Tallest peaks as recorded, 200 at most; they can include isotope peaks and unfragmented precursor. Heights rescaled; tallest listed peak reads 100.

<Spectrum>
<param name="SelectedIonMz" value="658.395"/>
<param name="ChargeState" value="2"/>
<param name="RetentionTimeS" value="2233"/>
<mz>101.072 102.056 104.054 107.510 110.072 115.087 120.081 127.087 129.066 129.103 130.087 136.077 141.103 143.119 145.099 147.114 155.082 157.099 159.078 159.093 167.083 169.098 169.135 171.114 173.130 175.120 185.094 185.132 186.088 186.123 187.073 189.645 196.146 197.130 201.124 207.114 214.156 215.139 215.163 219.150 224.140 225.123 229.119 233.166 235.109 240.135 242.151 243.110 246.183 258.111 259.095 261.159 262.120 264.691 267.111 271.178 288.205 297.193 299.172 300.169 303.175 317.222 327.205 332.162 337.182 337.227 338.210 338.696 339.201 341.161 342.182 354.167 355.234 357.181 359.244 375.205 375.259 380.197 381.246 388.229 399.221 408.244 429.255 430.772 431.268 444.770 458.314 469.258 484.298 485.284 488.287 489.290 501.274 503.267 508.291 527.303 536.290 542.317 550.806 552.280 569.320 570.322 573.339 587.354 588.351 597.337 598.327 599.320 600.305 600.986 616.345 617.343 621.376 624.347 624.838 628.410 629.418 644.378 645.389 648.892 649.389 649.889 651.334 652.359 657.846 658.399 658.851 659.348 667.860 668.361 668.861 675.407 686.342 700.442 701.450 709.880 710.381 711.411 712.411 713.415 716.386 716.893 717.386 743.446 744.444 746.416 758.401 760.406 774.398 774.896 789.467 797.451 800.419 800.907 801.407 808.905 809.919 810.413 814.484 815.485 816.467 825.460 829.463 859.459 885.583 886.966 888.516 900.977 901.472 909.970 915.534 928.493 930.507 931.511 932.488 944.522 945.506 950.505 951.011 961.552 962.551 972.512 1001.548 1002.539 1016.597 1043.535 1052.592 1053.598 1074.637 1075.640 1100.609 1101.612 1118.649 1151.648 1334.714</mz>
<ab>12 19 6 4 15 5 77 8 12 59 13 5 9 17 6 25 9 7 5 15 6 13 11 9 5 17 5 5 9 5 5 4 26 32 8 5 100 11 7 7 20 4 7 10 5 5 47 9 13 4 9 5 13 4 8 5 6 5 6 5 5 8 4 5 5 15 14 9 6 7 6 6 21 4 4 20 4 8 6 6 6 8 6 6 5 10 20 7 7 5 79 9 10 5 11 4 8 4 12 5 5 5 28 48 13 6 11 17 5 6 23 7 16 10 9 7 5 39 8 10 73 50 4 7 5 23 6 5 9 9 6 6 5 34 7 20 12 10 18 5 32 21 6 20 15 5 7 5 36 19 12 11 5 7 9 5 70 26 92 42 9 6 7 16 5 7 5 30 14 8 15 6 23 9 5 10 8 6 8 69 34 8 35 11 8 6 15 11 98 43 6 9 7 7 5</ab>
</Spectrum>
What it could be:
1. QILFNLVGNAVK 0.99
Theoretical neutral mass: 1314.7660 Da
Bonds covered: 10 of 11
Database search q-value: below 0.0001
Stretches of unproven order: Q1-I2
Fragment ions: a1 101.072 | F immonium 120.081 | y1-H2O 129.103 | y1-NH3 130.087 | y1 147.114 | int VG 157.099 | int NA 186.088 | a2 214.156 | b2-H2O 224.140 | b2-NH3 225.123 | b2 242.151 | int GNA 243.110 | y2 246.183 | int FN 262.120 | y3 317.222 | int NLV 327.205 | b3-H2O 337.227 | b3-NH3 338.210 | int VGNA 342.182 | b3 355.234 | int LFN 375.205 | y4 431.268 | b4-H2O 484.298 | b4-NH3 485.284 | y5 488.287 | y5 iso1 489.290 | y6-NH3 570.322 | y6 587.354 | a5 588.351 | b5-NH3 599.320 | b5 616.345 | b5 iso1 617.343 | precursor-H2O 2+ 649.389 | precursor-H2O 2+ iso1 649.889 | precursor 2+ 658.399 | y7 700.442 | y7 iso1 701.450 | b6-NH3 712.411 | b6-NH3 iso1 713.415 | y8-NH3 797.451 | y8 814.484 | y8 iso1 815.485 | y9-NH3 944.522 | y9 961.552 | y9 iso1 962.551 | b10-H2O 1052.592 | b10-H2O iso1 1053.598 | y10 1074.637 | y10 iso1 1075.640
Apparently also in the isolation window: LGEVLHDRVVGQDEAVTAVADAVLR [z=4] - b2 171.114 | y1 175.120 | y2 288.205 | y4 458.314 | y5 573.339 | y6 644.378 | y7 743.446 | y9 915.534

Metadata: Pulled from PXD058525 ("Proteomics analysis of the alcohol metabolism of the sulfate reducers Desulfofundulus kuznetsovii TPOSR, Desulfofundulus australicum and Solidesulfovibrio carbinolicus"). Sample conditions: material: cells; genotype: wild type; treatment: electron donor: methanol; dose: 20 mM; medium: sulfate basal medium with cobalt and vitamin B12; time: mid-exponential phase. Cleavage enzyme: trypsin. The instrument in this experiment was Orbitrap Exploris 480; ions were fragmented by HCD.